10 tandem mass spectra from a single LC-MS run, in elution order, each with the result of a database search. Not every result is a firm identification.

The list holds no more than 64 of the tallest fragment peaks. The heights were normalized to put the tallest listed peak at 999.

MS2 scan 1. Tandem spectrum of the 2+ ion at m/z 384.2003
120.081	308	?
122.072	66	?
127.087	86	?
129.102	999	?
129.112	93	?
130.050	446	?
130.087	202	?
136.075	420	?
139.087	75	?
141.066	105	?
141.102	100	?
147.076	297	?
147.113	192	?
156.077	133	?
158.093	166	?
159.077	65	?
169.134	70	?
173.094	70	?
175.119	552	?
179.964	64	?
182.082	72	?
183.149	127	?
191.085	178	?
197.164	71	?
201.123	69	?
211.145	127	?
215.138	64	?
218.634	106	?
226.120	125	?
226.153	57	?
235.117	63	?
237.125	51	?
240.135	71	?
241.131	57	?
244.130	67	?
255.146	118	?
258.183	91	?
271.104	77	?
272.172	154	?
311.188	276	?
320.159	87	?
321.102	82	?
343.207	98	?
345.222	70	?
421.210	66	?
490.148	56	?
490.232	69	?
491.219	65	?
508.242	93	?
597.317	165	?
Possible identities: no reliable match

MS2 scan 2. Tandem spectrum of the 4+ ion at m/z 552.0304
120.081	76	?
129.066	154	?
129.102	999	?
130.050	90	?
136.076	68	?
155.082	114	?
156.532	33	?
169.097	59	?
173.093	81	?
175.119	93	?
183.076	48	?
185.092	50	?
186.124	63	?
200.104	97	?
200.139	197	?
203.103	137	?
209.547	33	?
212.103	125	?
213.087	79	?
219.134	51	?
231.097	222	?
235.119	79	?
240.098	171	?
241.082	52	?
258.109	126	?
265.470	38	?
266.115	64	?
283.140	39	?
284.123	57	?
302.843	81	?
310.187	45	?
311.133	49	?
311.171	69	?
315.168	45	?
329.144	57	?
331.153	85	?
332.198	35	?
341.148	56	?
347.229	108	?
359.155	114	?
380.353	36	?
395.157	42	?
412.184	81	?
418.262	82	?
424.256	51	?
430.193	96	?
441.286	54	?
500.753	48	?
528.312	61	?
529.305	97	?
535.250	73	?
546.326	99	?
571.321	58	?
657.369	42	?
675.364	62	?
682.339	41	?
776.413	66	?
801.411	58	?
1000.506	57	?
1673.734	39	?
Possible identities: not identified

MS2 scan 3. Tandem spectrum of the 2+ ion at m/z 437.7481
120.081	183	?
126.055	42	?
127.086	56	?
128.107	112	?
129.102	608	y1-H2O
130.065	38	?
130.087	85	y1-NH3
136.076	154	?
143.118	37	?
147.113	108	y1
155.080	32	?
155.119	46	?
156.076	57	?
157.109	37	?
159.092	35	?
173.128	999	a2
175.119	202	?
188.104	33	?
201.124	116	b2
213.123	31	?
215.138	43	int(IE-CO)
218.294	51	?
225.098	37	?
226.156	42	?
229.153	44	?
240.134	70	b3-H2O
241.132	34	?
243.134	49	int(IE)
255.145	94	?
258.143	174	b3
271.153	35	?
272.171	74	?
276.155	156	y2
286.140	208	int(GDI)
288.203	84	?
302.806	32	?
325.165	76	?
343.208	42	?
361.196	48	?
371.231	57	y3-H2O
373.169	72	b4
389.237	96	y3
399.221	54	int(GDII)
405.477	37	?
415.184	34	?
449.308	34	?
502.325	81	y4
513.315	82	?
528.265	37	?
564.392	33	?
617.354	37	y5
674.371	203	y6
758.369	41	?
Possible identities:
1. TVGDIIEK 90%
Error: +1.0 ppm | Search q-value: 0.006

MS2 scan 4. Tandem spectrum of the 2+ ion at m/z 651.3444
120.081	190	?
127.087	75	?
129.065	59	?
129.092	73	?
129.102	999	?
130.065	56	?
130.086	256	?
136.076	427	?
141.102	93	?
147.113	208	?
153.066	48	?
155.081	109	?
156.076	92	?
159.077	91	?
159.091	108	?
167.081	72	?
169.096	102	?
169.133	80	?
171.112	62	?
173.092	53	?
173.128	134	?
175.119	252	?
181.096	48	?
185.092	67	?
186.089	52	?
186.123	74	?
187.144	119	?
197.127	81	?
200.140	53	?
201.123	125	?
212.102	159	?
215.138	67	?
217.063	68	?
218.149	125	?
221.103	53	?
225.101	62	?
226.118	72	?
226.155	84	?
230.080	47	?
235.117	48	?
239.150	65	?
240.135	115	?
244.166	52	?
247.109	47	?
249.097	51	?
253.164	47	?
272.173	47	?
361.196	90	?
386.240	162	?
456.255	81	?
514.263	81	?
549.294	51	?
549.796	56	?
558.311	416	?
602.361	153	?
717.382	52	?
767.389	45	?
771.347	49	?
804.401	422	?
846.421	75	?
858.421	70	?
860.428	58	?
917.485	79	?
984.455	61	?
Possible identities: no reliable match

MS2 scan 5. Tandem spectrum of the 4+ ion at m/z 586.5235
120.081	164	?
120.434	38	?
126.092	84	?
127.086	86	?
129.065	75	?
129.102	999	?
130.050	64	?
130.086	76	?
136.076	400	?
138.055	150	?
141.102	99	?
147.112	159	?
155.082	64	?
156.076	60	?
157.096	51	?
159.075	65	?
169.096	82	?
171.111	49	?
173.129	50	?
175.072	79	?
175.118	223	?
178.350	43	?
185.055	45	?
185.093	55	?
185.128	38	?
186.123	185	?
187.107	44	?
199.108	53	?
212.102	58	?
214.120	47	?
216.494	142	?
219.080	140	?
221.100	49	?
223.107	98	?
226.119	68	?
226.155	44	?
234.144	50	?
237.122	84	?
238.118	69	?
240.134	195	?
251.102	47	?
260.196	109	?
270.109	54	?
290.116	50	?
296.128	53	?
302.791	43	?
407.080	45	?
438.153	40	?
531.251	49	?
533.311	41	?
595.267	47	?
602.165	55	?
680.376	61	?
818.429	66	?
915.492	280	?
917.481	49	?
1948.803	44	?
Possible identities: not identified

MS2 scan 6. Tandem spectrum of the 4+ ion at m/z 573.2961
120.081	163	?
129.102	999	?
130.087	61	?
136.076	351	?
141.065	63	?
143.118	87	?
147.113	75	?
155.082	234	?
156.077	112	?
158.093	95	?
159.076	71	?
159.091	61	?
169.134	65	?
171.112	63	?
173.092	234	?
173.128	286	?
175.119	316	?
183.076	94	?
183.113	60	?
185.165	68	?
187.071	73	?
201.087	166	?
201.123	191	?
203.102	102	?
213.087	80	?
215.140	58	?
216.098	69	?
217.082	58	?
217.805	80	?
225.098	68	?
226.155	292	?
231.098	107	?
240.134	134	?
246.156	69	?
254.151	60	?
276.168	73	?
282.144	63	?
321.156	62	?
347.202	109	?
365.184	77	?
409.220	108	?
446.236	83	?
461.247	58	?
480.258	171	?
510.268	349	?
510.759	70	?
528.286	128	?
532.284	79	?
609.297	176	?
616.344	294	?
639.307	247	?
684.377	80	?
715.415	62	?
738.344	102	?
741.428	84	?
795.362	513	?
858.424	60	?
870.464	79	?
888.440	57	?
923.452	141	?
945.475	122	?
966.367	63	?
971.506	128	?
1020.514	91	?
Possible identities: unassigned

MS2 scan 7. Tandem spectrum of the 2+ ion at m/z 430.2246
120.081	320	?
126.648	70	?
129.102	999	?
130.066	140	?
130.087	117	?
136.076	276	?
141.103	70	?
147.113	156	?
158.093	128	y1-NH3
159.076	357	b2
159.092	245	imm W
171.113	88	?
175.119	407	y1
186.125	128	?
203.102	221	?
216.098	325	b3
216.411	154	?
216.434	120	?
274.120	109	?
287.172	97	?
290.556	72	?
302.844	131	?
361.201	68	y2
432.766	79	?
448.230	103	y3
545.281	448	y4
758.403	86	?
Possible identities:
1. TGGVPSWR 98%
Error: -0.2 ppm | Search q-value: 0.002

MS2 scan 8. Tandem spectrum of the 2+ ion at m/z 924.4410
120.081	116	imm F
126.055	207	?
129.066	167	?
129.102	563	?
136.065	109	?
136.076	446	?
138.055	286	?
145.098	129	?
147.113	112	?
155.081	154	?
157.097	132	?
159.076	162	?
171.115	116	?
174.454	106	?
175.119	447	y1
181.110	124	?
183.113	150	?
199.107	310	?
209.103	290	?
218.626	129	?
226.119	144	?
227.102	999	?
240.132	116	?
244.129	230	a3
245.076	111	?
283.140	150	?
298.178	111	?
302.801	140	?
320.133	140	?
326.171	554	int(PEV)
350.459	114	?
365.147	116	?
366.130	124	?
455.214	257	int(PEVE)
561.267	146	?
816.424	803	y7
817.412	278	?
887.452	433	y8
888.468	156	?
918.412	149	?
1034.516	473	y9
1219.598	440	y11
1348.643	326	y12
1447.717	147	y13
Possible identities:
1. SSPEVEGQFAPSSQIER 90%
Error: -1.2 ppm | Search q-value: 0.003

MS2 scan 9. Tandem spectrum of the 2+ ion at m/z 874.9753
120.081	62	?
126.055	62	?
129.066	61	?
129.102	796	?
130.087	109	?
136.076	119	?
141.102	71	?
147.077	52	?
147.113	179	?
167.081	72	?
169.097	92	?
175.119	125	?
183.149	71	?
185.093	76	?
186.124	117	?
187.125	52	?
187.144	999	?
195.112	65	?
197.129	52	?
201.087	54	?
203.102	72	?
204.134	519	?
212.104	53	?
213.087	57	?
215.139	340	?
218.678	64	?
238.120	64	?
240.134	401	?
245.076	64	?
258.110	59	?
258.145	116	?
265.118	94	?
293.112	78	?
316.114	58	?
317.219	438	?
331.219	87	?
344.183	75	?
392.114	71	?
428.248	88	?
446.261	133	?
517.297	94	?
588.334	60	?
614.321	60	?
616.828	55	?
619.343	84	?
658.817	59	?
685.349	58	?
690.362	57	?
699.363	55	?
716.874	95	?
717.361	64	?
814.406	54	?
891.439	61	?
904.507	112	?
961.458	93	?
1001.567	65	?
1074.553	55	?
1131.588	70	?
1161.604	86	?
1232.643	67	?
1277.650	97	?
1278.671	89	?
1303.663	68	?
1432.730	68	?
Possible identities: unknown

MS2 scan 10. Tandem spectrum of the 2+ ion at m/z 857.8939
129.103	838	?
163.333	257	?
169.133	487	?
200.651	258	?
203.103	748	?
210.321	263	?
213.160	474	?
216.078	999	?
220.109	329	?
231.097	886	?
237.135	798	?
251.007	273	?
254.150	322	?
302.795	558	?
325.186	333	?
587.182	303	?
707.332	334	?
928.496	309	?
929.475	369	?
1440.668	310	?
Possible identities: no reliable match

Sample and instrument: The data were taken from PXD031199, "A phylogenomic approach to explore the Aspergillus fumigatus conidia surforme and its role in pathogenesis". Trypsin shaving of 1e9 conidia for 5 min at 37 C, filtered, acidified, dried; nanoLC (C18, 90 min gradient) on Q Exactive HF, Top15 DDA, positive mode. Conditions of this sample: material: conidial surface peptides (trypsin shaving); medium: potato dextrose agar. The peptides come from proteins digested with trypsin. For these measurements the instrument was Q Exactive HF.